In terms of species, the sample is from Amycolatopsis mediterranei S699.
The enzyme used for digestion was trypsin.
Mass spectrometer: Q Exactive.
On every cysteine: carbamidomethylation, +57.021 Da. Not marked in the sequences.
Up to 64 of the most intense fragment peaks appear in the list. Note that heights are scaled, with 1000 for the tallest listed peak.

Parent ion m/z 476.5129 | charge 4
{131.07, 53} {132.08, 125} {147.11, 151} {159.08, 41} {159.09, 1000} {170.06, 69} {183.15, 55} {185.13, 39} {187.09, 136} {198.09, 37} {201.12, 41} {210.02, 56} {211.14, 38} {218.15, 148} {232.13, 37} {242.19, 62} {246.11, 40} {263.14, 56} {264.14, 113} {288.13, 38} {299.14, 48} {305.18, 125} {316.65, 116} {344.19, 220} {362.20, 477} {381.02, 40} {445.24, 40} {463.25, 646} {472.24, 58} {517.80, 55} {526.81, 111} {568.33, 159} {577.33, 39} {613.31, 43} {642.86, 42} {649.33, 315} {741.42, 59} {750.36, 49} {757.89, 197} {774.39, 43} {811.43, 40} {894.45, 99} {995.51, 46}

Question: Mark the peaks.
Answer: 147.11 y1 +K | 218.15 y2 +A | 305.18 y3 +S | 362.20 y4 +G | 463.25 y5 +T | 232.13 y5²⁺ | 649.33 y6 +W | 242.19 b2 +LK | 472.24 b4 +DD | 741.42 b6 +LR | 526.81 b9²⁺ +PLT | 577.33 b10²⁺ +T | 201.12 y2-NH3 | 344.19 y4-H2O | 445.24 y5-H2O | 316.65 y6-NH3²⁺ | 517.80 b9-H2O²⁺ | 568.33 b10-H2O²⁺ | 159.08 TG internal | 183.15 PL-CO internal | 211.14 PL internal | 246.11 TGS internal | 288.13 TW internal | 159.09 imm(W)

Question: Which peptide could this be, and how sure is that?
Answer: {"LKDDLRPLTTTWTGSAK": "firm"}

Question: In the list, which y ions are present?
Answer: y1, y2, y3, y4, y5 and y6.

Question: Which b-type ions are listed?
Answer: b2, b4, b6, b9 and b10.